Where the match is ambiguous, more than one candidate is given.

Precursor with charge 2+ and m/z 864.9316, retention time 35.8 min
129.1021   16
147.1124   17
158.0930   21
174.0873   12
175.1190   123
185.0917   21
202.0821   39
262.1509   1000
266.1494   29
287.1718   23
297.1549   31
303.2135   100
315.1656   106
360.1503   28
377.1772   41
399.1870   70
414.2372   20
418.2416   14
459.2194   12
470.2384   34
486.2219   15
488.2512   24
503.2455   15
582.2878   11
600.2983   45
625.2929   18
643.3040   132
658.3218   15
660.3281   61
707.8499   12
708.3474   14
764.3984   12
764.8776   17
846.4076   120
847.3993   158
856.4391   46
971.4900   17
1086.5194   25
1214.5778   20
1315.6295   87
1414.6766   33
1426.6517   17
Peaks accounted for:
175.1190,y1 +R
303.2135,y2 +K
418.2416,y3 +D
971.4900,y7
1086.5194,y8 +D
1214.5778,y9 +Q
1315.6295,y10 +T
658.3218,y10(2+)
1414.6766,y11 +V
707.8499,y11(2+)
764.3984,y12(2+) +L
202.0821,b2 +NS
315.1656,b3 +L
414.2372,b4 +V
1426.6517,b12
158.0930,y1-NH3
297.1549,b3-H2O
174.0873,a2
287.1718,a3
708.3474,y11(2+) isotope
ID: NSLVTQDDYFKDKR
Certainty: 99%
Molecular formula: C75H117N21O26 | Theoretical neutral mass: 1727.8479 Da | Error: +0.5 ppm | Intensity explained: 28% | Bond coverage: 9 of 13 | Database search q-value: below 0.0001 | Source protein: Deleted in azoospermia-like (Dazl, Q64368) | Organism: Mus musculus

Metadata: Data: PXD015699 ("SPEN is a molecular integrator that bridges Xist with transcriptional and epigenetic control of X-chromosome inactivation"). The sample was sourced from Mus musculus. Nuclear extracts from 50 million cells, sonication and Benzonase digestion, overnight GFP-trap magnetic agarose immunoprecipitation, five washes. The sample: material: nuclear extract; extract: GFP-trap immunoprecipitate. The digest was prepared with trypsin. Instrument = Q Exactive HF-X; fragmentation = HCD.